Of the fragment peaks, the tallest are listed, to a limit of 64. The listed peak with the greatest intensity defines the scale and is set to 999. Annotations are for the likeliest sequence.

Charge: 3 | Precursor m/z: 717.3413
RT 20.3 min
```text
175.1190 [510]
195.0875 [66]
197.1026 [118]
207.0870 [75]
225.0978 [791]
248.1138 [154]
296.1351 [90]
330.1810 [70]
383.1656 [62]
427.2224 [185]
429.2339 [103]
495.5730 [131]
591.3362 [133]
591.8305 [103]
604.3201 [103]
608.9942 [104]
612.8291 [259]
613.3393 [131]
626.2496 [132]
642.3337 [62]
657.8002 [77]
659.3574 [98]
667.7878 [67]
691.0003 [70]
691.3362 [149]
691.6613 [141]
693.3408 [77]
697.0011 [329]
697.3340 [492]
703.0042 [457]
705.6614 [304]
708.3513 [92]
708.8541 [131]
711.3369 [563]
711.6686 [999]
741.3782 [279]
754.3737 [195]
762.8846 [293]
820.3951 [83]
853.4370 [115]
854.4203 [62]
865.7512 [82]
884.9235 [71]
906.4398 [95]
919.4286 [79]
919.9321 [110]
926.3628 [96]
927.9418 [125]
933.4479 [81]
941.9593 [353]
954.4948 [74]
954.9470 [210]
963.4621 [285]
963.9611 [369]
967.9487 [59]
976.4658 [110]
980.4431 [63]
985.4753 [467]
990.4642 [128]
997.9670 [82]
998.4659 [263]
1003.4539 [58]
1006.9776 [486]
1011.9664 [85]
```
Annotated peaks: 175.1190 -> y1+ +R, 659.3574 -> y6+, 330.1810 -> y6++, 853.4370 -> y8+ +GH, 427.2224 -> y8++, 612.8291 -> y11++ +TIR(cit), 762.8846 -> y14++ +GQD, 820.3951 -> y15++ +D, 927.9418 -> y17++ +SQ, 963.4621 -> y18++ +A, 1006.9776 -> y19++ +S, 225.0978 -> b2+ +HS, 296.1351 -> b3+ +A, 383.1656 -> b4+ +S, 626.2496 -> b6+ +QD, 926.3628 -> b9+ +GQD, 642.3337 -> y6-NH3+, 604.3201 -> y11-NH3++, 754.3737 -> y14-NH3++, 919.4286 -> y17-NH3++, 954.9470 -> y18-NH3++, 997.9670 -> y19-H2O++, 998.4659 -> y19-NH3++, 207.0870 -> b2-H2O+, 197.1026 -> a2+, 711.3369 -> precursor-H2O+++, 711.6686 -> precursor-NH3+++, 195.0875 -> internal-GH, 919.9321 -> y17-NH3++ isotope, 963.9611 -> y18++ isotope
Best hit: HSASQDGQDTIR(cit)GHPGSSRR [good, 85%] / other [speculative, 15%]
PTMs: citrullination on R12 | Chemical formula: C84H136N34O33 | Calculated mass: 2149.0009 Da | Share of listed intensity explained: 57% | Cleavages seen: 10 of 19 | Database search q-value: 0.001 | Source protein: Filaggrin (FLG, P20930) | Measured neutral mass: 2149.002 Da | Order not shown by the fragments: G7-D9, T10-R12, G13-H14, P15-R19

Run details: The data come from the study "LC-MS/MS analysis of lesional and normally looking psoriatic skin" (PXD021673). The sample was sourced from Homo sapiens. Conditions of this sample: material: healthy skin; clinical group: healthy volunteer. Protease used: trypsin. Fragmentation: HCD; instrument: Q Exactive.